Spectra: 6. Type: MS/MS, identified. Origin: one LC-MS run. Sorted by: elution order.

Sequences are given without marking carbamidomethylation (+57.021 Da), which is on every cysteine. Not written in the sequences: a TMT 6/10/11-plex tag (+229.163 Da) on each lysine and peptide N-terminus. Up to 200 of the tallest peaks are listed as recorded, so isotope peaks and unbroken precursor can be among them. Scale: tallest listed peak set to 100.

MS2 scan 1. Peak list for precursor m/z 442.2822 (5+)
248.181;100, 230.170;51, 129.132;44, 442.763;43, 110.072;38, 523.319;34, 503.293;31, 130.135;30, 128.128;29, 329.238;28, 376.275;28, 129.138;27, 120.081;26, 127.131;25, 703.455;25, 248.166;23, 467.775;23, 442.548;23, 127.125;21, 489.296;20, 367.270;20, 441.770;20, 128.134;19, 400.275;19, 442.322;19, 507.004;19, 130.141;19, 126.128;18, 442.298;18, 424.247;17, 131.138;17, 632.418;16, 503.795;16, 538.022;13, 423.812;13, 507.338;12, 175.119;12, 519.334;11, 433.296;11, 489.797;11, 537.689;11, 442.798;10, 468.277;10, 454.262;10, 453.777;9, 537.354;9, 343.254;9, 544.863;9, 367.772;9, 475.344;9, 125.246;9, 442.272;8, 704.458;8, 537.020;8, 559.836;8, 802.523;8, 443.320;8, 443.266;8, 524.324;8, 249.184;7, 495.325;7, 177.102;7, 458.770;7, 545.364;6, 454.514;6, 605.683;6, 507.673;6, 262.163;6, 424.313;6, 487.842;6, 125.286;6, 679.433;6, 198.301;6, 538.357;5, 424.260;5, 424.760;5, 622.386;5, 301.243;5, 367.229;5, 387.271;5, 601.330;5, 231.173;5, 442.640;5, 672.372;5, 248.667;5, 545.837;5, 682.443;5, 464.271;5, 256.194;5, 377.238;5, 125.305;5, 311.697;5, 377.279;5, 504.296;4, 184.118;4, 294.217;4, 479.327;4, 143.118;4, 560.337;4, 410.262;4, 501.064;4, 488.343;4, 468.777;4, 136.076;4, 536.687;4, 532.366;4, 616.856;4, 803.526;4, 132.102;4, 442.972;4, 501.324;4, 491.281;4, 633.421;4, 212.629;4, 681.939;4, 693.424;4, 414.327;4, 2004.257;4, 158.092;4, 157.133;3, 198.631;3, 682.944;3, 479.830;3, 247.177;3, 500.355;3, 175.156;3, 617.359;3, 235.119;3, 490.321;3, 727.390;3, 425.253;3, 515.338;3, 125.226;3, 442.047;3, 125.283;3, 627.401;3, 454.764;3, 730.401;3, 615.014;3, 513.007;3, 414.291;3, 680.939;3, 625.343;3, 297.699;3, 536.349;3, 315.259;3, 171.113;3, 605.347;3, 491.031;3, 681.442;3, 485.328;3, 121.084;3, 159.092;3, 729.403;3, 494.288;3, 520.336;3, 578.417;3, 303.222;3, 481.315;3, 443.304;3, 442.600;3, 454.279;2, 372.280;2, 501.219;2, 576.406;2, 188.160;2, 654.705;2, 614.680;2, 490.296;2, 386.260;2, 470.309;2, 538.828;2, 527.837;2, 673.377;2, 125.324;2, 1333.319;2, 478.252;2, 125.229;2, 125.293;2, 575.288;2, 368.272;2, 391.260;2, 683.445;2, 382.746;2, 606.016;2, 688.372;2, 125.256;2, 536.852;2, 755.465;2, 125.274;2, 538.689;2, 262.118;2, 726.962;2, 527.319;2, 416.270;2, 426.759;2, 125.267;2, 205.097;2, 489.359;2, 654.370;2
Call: KMESALNQLKK at M+1
Confidence in the match: secure, 99%
Mods: only the fixed ones | Bond coverage: 9 of 10 | Precursor neutral mass: 2206.375 Da (M+1 peak)
Annotated peaks:
ion	m/z
y1	376.275
y2++	367.270
y3++	423.812
y4++	487.842
y5++	544.863
b1++	294.217
b3++	424.260
b4++	467.775
b5++	503.293
b6++	559.836
b7++	616.856
y4-NH3++	479.327
y5-NH3++	536.349
b4-H2O++	458.770
b5-H2O++	494.288
b8-NH3++	672.372
tag ion	230.170
tag reporter	126.128
tag reporter	127.125
tag reporter	127.131
tag reporter	128.128
tag reporter	128.134
tag reporter	129.132
tag reporter	129.138
tag reporter	130.135
tag reporter	130.141
tag reporter	131.138
tag ion M+1	231.173
y2++ M+1	367.772
y2++ M+2	368.272
y1 M+1	377.279
y3++ M+1	424.313
b3++ M+1	424.760
b4++ M+1	468.277
b4++ M+2	468.777
y4-NH3++ M+1	479.830
y4++ M+1	488.343
b5++ M+1	503.795
b5++ M+2	504.296
y5-NH3++ M+1	536.852
y5++ M+1	545.364
b6++ M+1	560.337
b7++ M+1	617.359

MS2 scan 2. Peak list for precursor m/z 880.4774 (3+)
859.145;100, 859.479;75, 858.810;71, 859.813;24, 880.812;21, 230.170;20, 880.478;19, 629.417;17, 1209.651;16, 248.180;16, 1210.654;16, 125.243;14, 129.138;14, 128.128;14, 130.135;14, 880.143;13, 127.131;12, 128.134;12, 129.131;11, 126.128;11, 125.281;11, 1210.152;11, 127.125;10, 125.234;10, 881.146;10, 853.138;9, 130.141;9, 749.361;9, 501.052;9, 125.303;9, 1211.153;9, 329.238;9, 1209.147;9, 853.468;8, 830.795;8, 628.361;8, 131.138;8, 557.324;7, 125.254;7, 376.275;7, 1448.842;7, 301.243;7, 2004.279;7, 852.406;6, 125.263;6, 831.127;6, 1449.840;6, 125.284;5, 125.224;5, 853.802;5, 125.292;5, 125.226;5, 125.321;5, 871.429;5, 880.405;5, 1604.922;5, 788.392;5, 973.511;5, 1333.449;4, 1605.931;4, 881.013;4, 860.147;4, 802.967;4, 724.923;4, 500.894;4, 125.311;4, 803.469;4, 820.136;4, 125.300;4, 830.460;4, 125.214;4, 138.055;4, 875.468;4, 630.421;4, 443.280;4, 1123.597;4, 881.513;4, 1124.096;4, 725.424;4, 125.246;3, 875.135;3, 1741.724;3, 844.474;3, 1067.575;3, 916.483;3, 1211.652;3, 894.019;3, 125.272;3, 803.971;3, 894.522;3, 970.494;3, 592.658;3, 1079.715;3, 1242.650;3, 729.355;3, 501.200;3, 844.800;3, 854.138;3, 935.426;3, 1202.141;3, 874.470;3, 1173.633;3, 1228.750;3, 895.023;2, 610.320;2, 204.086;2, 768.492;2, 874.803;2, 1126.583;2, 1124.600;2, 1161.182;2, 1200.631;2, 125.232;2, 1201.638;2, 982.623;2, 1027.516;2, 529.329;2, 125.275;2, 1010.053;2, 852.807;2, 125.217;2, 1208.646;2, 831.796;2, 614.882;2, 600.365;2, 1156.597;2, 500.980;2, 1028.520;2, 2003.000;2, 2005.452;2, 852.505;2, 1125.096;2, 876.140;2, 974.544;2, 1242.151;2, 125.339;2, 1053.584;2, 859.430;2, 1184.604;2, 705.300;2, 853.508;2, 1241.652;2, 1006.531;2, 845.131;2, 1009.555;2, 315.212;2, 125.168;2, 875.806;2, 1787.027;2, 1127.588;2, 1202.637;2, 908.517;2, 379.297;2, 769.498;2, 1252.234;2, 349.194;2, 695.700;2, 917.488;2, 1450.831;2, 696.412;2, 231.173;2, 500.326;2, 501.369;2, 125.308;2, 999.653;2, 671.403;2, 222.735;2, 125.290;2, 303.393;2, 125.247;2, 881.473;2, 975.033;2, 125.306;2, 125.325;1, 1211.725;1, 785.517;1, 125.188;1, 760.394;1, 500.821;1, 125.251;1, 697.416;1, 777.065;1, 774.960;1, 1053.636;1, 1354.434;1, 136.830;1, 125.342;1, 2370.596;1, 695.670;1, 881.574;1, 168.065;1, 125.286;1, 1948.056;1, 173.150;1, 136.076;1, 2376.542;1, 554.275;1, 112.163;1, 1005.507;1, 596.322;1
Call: VNNACM(ox)VGVGYTQTLRPGVK at M+1
Confidence in the match: secure, 99%
Mods: oxidation on M6 | Bond coverage: 14 of 19 | Precursor neutral mass: 2638.410 Da (M+1 peak)
Annotated peaks:
ion	m/z
y1	376.275
y4	629.417
y4++	315.212
y5	785.517
y7	999.653
y7++	500.326
y9	1228.750
y9++	614.882
y10++	696.412
y11	1448.842
y11++	724.923
y13	1604.922
y13++	802.967
y14++	852.505
b1	329.238
b2	443.280
b3	557.324
b4	628.361
b5	788.392
b6	935.426
b16++	1005.507
y5-NH3	768.492
y7-NH3	982.623
y9-NH3	1211.725
y15-CH4SO	1787.027
b6-CH4SO	871.429
b7-CH4SO	970.494
b8-CH4SO	1027.516
b9-CH4SO	1126.583
a1	301.243
a3	529.329
a4	600.365
a5	760.394
parent-CH4SO+++	858.810
parent-NH3+++	874.470
parent+++	880.143
immonium Y	136.076
tag ion	230.170
tag reporter	126.128
tag reporter	127.125
tag reporter	127.131
tag reporter	128.128
tag reporter	128.134
tag reporter	129.131
tag reporter	129.138
tag reporter	130.135
tag reporter	130.141
tag reporter	131.138
tag ion M+1	231.173
y4 M+1	630.421
y11++ M+1	725.424
y5-NH3 M+1	769.498
y13++ M+1	803.469
y13++ M+2	803.971
parent-CH4SO+++ M+1	859.145
parent-CH4SO+++ M+2	859.479
parent-CH4SO+++ M+3	859.813
parent-NH3+++ M+1	874.803
parent-NH3+++ M+2	875.135
parent-NH3+++ M+3	875.468
parent+++ M+1	880.478
parent+++ M+2	880.812
parent+++ M+3	881.146
b8-CH4SO M+1	1028.520
b9-CH4SO M+1	1127.588
y11 M+1	1449.840
y11 M+2	1450.831
y13 M+1	1605.931

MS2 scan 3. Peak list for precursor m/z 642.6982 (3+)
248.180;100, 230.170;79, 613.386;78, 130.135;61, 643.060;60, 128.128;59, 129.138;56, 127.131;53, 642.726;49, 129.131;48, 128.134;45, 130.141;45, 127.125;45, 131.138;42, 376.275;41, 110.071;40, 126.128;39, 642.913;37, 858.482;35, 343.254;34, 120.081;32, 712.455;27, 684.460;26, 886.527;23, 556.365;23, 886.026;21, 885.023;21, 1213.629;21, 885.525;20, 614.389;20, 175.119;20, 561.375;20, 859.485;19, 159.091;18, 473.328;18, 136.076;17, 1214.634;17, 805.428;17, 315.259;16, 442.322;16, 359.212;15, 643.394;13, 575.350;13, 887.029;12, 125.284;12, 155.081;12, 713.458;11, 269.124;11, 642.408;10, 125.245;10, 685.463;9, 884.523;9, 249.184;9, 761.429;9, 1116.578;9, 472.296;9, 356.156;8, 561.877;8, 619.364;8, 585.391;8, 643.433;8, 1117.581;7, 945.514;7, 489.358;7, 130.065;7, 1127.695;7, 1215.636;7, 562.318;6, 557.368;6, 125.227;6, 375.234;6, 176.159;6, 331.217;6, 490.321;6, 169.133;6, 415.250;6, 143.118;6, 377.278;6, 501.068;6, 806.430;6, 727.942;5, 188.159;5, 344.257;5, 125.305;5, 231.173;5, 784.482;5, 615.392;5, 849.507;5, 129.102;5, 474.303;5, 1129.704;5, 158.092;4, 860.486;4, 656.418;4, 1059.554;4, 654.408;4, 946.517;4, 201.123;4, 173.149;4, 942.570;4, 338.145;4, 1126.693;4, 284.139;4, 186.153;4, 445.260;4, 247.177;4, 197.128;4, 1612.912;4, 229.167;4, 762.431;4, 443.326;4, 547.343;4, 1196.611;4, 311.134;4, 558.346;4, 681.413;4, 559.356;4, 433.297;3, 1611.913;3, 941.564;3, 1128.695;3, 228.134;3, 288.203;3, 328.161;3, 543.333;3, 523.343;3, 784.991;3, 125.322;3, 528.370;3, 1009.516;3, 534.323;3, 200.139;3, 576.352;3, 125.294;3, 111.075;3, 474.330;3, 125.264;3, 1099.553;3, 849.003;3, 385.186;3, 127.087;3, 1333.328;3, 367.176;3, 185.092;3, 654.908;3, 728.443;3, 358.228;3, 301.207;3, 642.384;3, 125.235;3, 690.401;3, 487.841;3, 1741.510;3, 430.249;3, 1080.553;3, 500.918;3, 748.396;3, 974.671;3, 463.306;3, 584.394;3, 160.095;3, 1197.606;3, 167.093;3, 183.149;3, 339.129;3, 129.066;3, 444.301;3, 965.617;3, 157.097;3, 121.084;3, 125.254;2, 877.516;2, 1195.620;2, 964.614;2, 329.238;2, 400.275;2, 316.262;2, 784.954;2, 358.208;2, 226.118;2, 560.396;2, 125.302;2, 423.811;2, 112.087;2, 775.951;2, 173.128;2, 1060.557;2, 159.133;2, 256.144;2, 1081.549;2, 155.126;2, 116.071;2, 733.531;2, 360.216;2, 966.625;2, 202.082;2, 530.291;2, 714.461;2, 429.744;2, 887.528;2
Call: IVNGVPGNSPWTVSLR at M+1
Confidence in the match: secure, 99%
Mods: only the fixed ones | Bond coverage: 15 of 15 | Precursor neutral mass: 1925.073 Da (M+1 peak)
Annotated peaks:
ion	m/z
y1	175.119
y2	288.203
y3	375.234
y4	474.303
y5	575.350
y6	761.429
y7	858.482
y7++	429.744
y8	945.514
y9	1059.554
y10	1116.578
y11	1213.629
b1	343.254
b2	442.322
b3	556.365
b4	613.386
b5	712.455
y1-NH3	158.092
y3-NH3	358.208
y10-NH3	1099.553
y11-H2O	1195.620
y11-NH3	1196.611
b7-NH3	849.507
a1	315.259
a3	528.370
a4	585.391
a5	684.460
int PGN	269.124
int PGNS	356.156
int PWT-H2O	367.176
int PWT	385.186
immonium R-NH3	112.087
immonium W	159.091
tag ion	230.170
tag reporter	126.128
tag reporter	127.125
tag reporter	127.131
tag reporter	128.128
tag reporter	128.134
tag reporter	129.131
tag reporter	129.138
tag reporter	130.135
tag reporter	130.141
tag reporter	131.138
immonium W M+1	160.095
tag ion M+1	231.173
a1 M+1	316.262
b1 M+1	344.257
y7++ M+1	430.249
b2 M+1	443.326
b3 M+1	557.368
y5 M+1	576.352
b4 M+1	614.389
b4 M+2	615.392
a5 M+1	685.463
b5 M+1	713.458
b5 M+2	714.461
y6 M+1	762.431
y7 M+1	859.485
y7 M+2	860.486
y8 M+1	946.517
y9 M+1	1060.557
y10 M+1	1117.581
y11-NH3 M+1	1197.606
y11 M+1	1214.634
y11 M+2	1215.636

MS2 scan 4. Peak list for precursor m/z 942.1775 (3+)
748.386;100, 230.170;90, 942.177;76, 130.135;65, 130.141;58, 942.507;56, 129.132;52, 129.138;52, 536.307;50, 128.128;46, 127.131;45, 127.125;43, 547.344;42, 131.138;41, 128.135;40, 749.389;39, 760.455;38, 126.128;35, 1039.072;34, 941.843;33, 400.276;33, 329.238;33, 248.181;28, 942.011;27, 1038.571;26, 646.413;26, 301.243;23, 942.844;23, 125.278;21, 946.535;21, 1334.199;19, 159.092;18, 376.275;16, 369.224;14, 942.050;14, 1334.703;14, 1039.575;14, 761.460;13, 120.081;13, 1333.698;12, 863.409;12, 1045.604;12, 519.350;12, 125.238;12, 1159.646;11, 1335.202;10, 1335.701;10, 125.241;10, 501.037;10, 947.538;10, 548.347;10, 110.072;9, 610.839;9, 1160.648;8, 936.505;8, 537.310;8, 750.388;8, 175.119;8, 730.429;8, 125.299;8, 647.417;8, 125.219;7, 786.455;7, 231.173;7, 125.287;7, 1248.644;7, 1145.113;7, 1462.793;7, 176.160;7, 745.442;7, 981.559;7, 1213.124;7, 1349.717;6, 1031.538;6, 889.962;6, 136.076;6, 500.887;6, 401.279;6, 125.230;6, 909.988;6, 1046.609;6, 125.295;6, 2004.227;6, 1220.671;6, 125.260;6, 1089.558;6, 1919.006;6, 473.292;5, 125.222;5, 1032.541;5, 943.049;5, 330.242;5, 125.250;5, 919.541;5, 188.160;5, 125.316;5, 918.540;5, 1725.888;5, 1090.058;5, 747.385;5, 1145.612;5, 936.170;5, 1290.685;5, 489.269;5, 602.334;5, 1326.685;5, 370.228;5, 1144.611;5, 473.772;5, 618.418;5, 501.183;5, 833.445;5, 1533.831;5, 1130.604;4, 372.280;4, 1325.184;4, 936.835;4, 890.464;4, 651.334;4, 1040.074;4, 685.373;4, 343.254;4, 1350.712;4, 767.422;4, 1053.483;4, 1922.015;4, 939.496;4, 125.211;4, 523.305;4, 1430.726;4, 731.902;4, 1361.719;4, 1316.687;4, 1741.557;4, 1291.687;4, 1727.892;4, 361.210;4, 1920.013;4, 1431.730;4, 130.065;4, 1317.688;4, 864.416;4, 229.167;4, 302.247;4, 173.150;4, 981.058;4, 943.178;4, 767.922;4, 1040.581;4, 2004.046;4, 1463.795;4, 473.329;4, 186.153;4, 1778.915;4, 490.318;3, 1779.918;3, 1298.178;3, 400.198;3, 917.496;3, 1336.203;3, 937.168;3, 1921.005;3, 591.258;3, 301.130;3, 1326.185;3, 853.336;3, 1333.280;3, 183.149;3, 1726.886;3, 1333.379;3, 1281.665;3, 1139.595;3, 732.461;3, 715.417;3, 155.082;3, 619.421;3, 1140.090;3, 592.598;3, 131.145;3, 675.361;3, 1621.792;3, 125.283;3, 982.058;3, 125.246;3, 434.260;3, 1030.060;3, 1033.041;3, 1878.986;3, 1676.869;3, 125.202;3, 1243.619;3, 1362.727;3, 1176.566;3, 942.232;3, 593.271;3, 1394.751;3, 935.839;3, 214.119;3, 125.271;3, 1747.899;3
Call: VAFVNWVNMALEKDPDCK at M+1
Confidence in the match: secure, 99%
Mods: only the fixed ones | Bond coverage: 17 of 17 | Precursor neutral mass: 2823.511 Da (M+1 peak)
Annotated peaks:
ion	m/z
y1	376.275
y2	536.307
y3	651.334
y4	748.386
y5	863.409
y6	1220.671
y6++	610.839
y7	1349.717
y7++	675.361
y8	1462.793
y8++	731.902
y9	1533.831
y9++	767.422
y11	1778.915
y11++	889.962
y12++	939.496
y14++	1089.558
b1	329.238
b2	400.276
b3	547.344
b4	646.413
b5	760.455
b6	946.535
b7	1045.604
b8	1159.646
b9	1290.685
b10	1361.719
b13++	981.058
b14++	1038.571
b16++	1144.611
b14-NH3++	1030.060
a1	301.243
a2	372.280
a3	519.350
a4	618.418
a5	732.461
a6	918.540
parent-H2O+++	935.839
parent+++	941.843
int VN	214.119
int NW	301.130
int VNW	400.198
int KD	473.292
int EKD	602.334
int KDPD	685.373
int LEKD	715.417
immonium F	120.081
immonium W	159.092
tag ion	230.170
tag reporter	126.128
tag reporter	127.125
tag reporter	127.131
tag reporter	128.128
tag reporter	128.135
tag reporter	129.132
tag reporter	129.138
tag reporter	130.135
tag reporter	130.141
tag reporter	131.138
tag reporter	131.145
tag ion M+1	231.173
a1 M+1	302.247
b1 M+1	330.242
b2 M+1	401.279
y2 M+1	537.310
b3 M+1	548.347
a4 M+1	619.421
b4 M+1	647.417
y4 M+1	749.389
y4 M+2	750.388
b5 M+1	761.460
y9++ M+1	767.922
y5 M+1	864.416
y11++ M+1	890.464
a6 M+1	919.541
parent-H2O+++ M+1	936.170
parent-H2O+++ M+2	936.505
parent-H2O+++ M+3	936.835
parent+++ M+1	942.177
parent+++ M+2	942.507
parent+++ M+3	942.844
b6 M+1	947.538
b13++ M+1	981.559
b13++ M+2	982.058
b14++ M+1	1039.072
b14++ M+2	1039.575
b14++ M+3	1040.074
b7 M+1	1046.609
y14++ M+1	1090.058
b16++ M+1	1145.113
b16++ M+2	1145.612
b8 M+1	1160.648
b9 M+1	1291.687
y7 M+1	1350.712
b10 M+1	1362.727
y8 M+1	1463.795
y11 M+1	1779.918

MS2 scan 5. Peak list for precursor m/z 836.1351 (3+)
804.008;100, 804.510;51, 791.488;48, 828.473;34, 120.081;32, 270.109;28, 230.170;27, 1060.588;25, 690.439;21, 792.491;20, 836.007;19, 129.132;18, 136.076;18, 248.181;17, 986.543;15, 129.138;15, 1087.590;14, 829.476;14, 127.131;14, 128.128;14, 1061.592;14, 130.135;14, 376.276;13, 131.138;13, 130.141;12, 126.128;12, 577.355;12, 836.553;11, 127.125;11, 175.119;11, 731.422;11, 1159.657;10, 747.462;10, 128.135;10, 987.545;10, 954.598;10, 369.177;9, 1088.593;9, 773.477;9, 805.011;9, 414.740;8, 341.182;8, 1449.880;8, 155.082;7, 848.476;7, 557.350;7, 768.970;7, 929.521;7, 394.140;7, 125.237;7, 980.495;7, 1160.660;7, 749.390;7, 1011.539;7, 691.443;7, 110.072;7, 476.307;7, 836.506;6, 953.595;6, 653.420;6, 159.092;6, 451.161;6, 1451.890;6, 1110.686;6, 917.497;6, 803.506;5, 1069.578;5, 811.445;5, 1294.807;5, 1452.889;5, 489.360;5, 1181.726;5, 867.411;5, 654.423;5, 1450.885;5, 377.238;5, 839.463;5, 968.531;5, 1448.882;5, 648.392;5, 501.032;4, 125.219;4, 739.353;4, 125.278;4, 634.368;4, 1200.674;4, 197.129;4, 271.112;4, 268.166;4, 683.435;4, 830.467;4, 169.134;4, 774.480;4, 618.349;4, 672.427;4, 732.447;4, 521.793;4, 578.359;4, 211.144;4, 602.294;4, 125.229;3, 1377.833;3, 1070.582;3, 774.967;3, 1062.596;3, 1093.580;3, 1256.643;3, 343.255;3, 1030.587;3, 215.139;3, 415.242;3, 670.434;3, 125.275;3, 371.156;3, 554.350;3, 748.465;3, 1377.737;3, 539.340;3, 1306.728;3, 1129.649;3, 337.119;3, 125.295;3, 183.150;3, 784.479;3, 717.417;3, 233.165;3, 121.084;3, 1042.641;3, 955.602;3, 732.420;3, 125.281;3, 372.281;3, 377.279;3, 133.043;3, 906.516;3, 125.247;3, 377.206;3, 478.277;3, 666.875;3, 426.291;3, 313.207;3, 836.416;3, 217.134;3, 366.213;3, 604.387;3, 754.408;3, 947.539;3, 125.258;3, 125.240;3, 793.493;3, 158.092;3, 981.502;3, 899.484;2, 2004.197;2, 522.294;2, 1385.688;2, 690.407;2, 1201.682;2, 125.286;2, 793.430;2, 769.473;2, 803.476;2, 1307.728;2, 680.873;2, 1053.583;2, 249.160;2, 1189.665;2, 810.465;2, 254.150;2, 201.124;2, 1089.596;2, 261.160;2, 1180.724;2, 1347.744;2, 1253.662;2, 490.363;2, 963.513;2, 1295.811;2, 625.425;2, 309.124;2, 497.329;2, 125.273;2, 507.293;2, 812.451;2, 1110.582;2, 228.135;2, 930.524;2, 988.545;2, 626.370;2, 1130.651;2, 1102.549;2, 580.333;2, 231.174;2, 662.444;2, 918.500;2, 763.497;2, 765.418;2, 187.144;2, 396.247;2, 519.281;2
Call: FVTLTPGDVFLTGTPPGVGVFR
Confidence in the match: secure, 98%
Mods: only the fixed ones | Precursor error: +0.0 ppm | Bond coverage: 16 of 21 | Precursor neutral mass: 2505.383 Da | Termini: one end was not made by the enzyme
Annotated peaks:
ion	m/z
y1	175.119
y4	478.277
y6	634.368
y7	731.422
y7++	366.213
y8	828.473
y8++	414.740
y9	929.521
y10	986.543
y11	1087.590
y12	1200.674
y13	1347.744
b1	377.238
b2	476.307
b3	577.355
b4	690.439
b5	791.488
b8	1060.588
b9	1159.657
b10	1306.728
y1-NH3	158.092
y8-NH3	811.445
y10-H2O	968.531
y11-H2O	1069.578
b4-H2O	672.427
b5-H2O	773.477
a4	662.444
a5	763.497
parent-NH3+++	830.467
int PGV	254.150
int PGD	270.109
int PGDV	369.177
int TPGD	371.156
int PPGVGV	507.293
immonium F	120.081
tag ion	230.170
tag reporter	126.128
tag reporter	127.125
tag reporter	127.131
tag reporter	128.128
tag reporter	128.135
tag reporter	129.132
tag reporter	129.138
tag reporter	130.135
tag reporter	130.141
tag reporter	131.138
immonium F M+1	121.084
tag ion M+1	231.174
int PGD M+1	271.112
y8++ M+1	415.242
b3 M+1	578.359
b4 M+1	691.443
y7 M+1	732.420
b5-H2O M+1	774.480
b5 M+1	792.491
b5 M+2	793.493
y8-NH3 M+1	812.451
y8 M+1	829.476
y9 M+1	930.524
y10 M+1	987.545
y10 M+2	988.545
b8 M+1	1061.592
b8 M+2	1062.596
y11-H2O M+1	1070.582
y11 M+1	1088.593
y11 M+2	1089.596
b9 M+1	1160.660
y12 M+1	1201.682
b10 M+1	1307.728

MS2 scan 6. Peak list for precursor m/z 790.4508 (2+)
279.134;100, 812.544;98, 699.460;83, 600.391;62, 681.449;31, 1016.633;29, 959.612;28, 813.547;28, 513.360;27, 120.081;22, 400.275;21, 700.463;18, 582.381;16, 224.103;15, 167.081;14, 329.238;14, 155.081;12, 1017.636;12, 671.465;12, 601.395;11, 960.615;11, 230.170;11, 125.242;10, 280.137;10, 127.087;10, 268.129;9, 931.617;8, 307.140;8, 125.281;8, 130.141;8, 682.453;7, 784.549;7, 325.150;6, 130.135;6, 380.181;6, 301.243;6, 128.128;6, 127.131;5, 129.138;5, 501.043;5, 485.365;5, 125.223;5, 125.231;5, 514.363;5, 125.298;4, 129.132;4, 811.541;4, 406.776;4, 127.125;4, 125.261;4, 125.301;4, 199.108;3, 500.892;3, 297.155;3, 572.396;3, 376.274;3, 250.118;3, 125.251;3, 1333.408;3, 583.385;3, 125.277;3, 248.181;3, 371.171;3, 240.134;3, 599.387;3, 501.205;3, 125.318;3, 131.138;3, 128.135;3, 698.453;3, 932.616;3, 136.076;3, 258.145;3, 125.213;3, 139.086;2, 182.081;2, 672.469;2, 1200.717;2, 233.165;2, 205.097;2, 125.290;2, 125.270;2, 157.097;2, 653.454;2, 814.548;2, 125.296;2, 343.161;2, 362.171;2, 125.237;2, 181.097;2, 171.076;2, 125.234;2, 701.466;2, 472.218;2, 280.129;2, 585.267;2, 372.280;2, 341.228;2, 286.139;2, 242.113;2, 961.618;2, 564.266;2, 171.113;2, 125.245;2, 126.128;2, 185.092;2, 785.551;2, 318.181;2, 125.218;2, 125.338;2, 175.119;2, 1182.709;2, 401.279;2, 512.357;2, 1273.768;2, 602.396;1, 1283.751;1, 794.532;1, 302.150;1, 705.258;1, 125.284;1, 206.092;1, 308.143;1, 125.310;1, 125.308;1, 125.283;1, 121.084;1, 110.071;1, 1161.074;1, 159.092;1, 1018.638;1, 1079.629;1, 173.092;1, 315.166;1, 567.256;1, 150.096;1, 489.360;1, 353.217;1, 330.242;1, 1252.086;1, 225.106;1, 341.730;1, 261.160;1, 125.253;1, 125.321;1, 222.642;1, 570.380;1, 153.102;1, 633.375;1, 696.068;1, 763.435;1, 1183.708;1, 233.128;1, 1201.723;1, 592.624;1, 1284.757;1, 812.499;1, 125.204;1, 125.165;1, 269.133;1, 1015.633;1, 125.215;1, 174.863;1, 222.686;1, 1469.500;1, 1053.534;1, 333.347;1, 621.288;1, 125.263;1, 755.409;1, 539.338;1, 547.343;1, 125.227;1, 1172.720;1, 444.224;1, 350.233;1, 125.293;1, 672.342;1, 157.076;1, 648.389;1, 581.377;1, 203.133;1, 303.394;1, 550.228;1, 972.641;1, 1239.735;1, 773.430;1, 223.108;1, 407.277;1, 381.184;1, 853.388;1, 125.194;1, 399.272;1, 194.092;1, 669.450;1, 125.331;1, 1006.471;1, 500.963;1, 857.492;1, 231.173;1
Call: VALSVLFGPSTPY
Confidence in the match: secure, 99%
Mods: only the fixed ones | Precursor error: +0.6 ppm | Bond coverage: 11 of 12 | Precursor neutral mass: 1578.887 Da | Termini: one end was not made by the enzyme
Annotated peaks:
ion	m/z
y1	182.081
y2	279.134
y3	380.181
y5	564.266
y6	621.288
b1	329.238
b2	400.275
b3	513.360
b4	600.391
b5	699.460
b6	812.544
b7	959.612
b8	1016.633
b10	1200.717
y3-H2O	362.171
b4-H2O	582.381
b5-H2O	681.449
b6-H2O	794.532
b10-H2O	1182.709
b11-H2O	1283.751
a1	301.243
a2	372.280
a3	485.365
a4	572.396
a5	671.465
a6	784.549
a7	931.617
a10	1172.720
int GP-CO	127.087
int GP	155.081
int PS-CO	157.097
int PS-H2O	167.081
int TP-CO	171.113
int TP-H2O	181.097
int PS	185.092
int TP	199.108
int FG	205.097
int GPS-H2O	224.103
int LF-CO	233.165
int GPS	242.113
int LF	261.160
int PST-H2O	268.129
int PST	286.139
int FGP	302.150
int LFG	318.181
int GPST	343.161
immonium F	120.081
immonium Y	136.076
tag ion	230.170
tag reporter	126.128
tag reporter	127.125
tag reporter	127.131
tag reporter	128.128
tag reporter	128.135
tag reporter	129.132
tag reporter	129.138
tag reporter	130.135
tag reporter	130.141
tag reporter	131.138
immonium F M+1	121.084
int GPS-H2O M+1	225.106
tag ion M+1	231.173
int PST-H2O M+1	269.133
y2 M+1	280.137
b1 M+1	330.242
y3 M+1	381.184
b2 M+1	401.279
b3 M+1	514.363
b4-H2O M+1	583.385
b4 M+1	601.395
b4 M+2	602.396
a5 M+1	672.469
b5-H2O M+1	682.453
b5 M+1	700.463
b5 M+2	701.466
a6 M+1	785.551
b6 M+1	813.547
b6 M+2	814.548
a7 M+1	932.616
b7 M+1	960.615
b7 M+2	961.618
b8 M+1	1017.636
b8 M+2	1018.638
b10-H2O M+1	1183.708
b10 M+1	1201.723
b11-H2O M+1	1284.757

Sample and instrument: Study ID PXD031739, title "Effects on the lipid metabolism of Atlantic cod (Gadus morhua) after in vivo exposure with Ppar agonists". Origin (species): Gadus morhua. Juvenile male Atlantic cod were injected with the Ppar agonists WY-14,643 or GW501516 at low and high dose, or with solvent control. Liver proteomics with TMT 10-plex labelling was used to study effects on lipid metabolism. The sample: material: liver. Cleaved with trypsin. Run on Q Exactive, fragmented with HCD.